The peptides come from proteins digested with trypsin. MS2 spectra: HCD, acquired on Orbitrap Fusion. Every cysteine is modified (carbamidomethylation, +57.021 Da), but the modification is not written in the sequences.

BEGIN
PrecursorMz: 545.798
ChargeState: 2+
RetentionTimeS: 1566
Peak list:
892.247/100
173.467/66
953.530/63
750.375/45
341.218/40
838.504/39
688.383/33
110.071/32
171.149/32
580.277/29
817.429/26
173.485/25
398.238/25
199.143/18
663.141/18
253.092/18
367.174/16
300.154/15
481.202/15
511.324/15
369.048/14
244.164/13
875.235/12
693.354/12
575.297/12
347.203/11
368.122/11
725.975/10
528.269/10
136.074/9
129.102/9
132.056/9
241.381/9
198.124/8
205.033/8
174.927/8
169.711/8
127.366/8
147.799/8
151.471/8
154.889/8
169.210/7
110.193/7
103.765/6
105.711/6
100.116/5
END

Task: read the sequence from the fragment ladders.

The 2+ precursor ion, m/z 545.798, has neutral mass 1089.581 Da.

Beginning at water plus a proton (19.018), read the y ions from the C-terminus:
y2 244.164: +225.146 = a gap (could be K + P, in either order)
y3 341.218: +97.054 = P
y4 398.238: +57.020 = G
y5 511.324: +113.086 = L/I
y 838.504: +327.180 = a gap (residues unknown)
y 953.530: +115.026 = D
Last y ion to whole peptide (MH+): 137.06 = H

b ladder, starting at 1.007 for a proton, read from the N-terminus:
b2 253.092: +252.085 = a gap (could be D + H, in either order)
b3 368.122: +115.030 = D
b4 481.202: +113.080 = L/I
b5 580.277: +99.075 = V
b6 693.354: +113.077 = L/I
b7 750.375: +57.021 = G
Difference between MH+ less water and the last b ion: 322.20 = a gap (residues unknown)

That gives HDDLVLGP<225.146>; these steps do not settle the rest. Leu and Ile weigh the same, so both are written L.

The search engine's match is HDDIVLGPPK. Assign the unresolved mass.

PK accounts for the 225.146 gap (calc. 225.148).
Calculated mass 1089.582 Da; observed 1089.581 Da.

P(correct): 0.99
Fragment assignments:
110.071	H immonium
129.102	y1-H2O
244.164	y2
253.092	b2
341.218	y3
368.122	b3
398.238	y4
481.202	b4
511.324	y5
580.277	b5
693.354	b6
750.375	b7
838.504	y8
953.530	y9